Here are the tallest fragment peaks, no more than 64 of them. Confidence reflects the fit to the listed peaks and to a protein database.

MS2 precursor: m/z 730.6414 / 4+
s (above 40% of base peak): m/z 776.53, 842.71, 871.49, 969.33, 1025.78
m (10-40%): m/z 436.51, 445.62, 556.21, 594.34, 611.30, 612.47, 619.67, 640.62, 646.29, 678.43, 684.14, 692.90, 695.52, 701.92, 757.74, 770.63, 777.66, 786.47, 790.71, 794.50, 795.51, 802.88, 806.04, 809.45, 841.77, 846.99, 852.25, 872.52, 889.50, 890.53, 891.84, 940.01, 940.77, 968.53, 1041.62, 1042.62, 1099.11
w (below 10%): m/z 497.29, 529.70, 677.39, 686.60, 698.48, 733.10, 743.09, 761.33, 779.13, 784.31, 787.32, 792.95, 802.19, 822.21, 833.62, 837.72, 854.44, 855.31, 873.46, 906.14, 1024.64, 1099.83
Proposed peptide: DHVEITVPTGKTYIQPVGLFINNQHV [99%]
Modified residues: none
Molecular formula: C133H207N35O39
Mass error: +2.5 ppm
Intensity explained: 30%
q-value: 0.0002
Taxon: Schizosaccharomyces pombe
Ions assigned:
497.29 → y4
611.30 → y5
871.49 → y7
1041.62 → y9
619.67 → y11^2
794.50 → b7
940.01 → b17^2
968.53 → b18^2
854.44 → y7-NH3
776.53 → y21^3 or b7-H2O
612.47 → y5 isotope
872.52 → y7 isotope
1042.62 → y9 isotope

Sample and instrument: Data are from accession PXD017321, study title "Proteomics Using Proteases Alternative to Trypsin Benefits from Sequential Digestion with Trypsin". Sample organism: Schizosaccharomyces pombe OY26. Spectra were acquired by CID fragmentation; the instrument was LTQ Orbitrap Elite. Expect fragment mass errors of up to 0.5 m/z.